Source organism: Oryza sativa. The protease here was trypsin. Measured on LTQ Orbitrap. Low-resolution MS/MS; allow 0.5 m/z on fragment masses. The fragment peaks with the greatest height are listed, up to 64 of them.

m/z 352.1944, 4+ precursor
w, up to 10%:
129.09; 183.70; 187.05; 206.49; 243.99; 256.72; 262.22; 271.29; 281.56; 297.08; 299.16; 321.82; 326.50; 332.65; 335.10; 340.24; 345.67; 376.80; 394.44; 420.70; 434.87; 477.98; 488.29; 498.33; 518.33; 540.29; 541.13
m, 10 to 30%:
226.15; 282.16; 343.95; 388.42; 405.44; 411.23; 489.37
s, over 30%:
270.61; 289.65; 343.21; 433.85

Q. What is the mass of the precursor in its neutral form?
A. It comes to 1404.748 Da, via (m/z − 1.00728) × 4.

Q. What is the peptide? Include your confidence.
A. KPAGGEGGGAHINLK (near certain)

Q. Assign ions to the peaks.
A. 226.15 -> b2, 270.61 -> b6^2 or y8^3, 289.65 -> y9^3, 297.08 -> b3, 299.16 -> b7^2, 405.44 -> y8^2, 411.23 -> b5, 433.85 -> y9^2, 489.37 -> y10-H2O^2, 498.33 -> y10^2, 540.29 -> b6

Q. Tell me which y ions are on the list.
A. y8, y9 and y10.